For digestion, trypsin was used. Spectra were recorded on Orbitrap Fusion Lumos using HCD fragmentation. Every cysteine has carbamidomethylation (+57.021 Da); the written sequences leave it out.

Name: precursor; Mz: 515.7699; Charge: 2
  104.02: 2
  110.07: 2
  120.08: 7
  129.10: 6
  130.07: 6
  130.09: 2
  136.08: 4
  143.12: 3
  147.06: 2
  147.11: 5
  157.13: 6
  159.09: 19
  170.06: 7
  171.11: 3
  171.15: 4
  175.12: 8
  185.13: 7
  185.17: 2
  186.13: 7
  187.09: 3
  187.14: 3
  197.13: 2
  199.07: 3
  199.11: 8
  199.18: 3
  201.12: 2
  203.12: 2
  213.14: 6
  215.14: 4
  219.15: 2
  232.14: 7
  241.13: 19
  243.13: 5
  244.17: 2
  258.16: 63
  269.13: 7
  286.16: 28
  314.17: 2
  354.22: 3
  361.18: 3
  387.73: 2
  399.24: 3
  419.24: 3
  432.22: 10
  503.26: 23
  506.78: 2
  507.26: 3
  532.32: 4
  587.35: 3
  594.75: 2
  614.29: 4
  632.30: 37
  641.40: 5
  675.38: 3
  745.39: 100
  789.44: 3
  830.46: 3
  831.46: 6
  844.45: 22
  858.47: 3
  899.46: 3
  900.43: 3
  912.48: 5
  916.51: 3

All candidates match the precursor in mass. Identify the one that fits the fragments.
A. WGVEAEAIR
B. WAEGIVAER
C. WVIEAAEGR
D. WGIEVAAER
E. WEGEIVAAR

Candidate C. Series b and y, matched ions: 2 for A, 3 for B, 10 for C, 2 for D and 2 for E.

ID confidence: 0.99
Assigned peaks:
m/z 175.12: y1
m/z 232.14: y2
m/z 361.18: y3
m/z 432.22: y4
m/z 503.26: y5
m/z 632.30: y6
m/z 745.39: y7
m/z 844.45: y8
m/z 286.16: b2
m/z 399.24: b3
m/z 614.29: y6-H2O
m/z 258.16: a2
m/z 215.14: internal IE-CO
m/z 243.13: internal IE
m/z 314.17: internal IEA
m/z 159.09: immonium W